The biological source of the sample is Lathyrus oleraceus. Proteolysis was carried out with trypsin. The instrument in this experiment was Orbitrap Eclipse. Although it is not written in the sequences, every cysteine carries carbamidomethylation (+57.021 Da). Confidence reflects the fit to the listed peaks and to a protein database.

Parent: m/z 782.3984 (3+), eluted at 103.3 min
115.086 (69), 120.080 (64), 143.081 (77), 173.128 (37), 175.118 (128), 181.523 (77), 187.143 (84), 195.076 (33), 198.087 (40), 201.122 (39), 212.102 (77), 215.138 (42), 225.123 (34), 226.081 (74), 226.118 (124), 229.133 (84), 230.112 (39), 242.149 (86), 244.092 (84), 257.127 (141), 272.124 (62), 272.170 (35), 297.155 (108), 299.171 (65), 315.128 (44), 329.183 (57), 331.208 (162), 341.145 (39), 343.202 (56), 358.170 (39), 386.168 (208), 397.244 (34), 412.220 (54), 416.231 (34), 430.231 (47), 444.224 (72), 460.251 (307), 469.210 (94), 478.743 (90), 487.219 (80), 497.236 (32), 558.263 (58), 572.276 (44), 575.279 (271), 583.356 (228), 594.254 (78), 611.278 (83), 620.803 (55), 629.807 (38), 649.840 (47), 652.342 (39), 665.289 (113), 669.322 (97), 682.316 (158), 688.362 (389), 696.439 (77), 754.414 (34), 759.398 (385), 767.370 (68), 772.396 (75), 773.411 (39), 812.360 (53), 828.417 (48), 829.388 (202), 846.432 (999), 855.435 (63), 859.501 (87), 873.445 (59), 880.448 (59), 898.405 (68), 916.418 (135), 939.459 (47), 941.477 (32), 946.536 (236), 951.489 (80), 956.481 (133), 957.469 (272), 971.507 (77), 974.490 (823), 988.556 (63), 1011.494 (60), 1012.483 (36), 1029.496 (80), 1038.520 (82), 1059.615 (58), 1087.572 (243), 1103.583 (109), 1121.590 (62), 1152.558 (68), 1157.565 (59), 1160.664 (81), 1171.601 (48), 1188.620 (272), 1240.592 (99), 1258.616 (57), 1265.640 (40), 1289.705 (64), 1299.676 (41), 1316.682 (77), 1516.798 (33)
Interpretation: AAENPQAFSLQTLQSALDEGVR
Estimated confidence: firm, 99%
Chemical formula: C100H161N29O36
Monoisotopic mass: 2344.1659 Da
Error: +3.2 ppm
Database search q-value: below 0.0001
Source protein: Uncharacterized protein (KIW84_034573, A0A9D4Y346)
Order not fixed by the main ion series: P5-Q6, G20-V21
Fragment matches: 115.086 a2, 120.080 imm(F), 143.081 b2, 173.128 internal SL-CO, 175.118 y1, 187.143 internal TL-CO, 201.122 internal SL, 212.102 internal NP, 215.138 internal TL, 226.081 internal EN-H2O, 226.118 internal PQ, 230.112 internal QT, 242.149 internal LQ, 244.092 internal EN, 272.124 b3, 297.155 internal PQA, 315.128 internal AEN, 329.183 internal SLQ, 331.208 y3, 341.145 internal ENP, 358.170 a4, 386.168 b4, 430.231 internal SLQT, 444.224 internal PQAF, 460.251 y4, 478.743 y9-H2O(2+), 575.279 y5, 594.254 b6-NH3, 611.278 b6, 649.840 y12-H2O(2+), 665.289 b7-NH3, 682.316 b7, 688.362 y6, 759.398 y7, 812.360 b8-NH3, 828.417 y8-H2O, 829.388 b8, 846.432 y8, 898.405 b9-H2O, 916.418 b9, 956.481 y9-H2O, 957.469 y9-NH3, 971.507 y18-H2O(2+), 974.490 y9, 1011.494 b10-H2O, 1012.483 b10-NH3, 1029.496 b10, 1087.572 y10, 1157.565 b11, 1171.601 y11-NH3, 1188.620 y11, 1240.592 b12-H2O, 1258.616 b12, 1316.682 y12, 1516.798 y14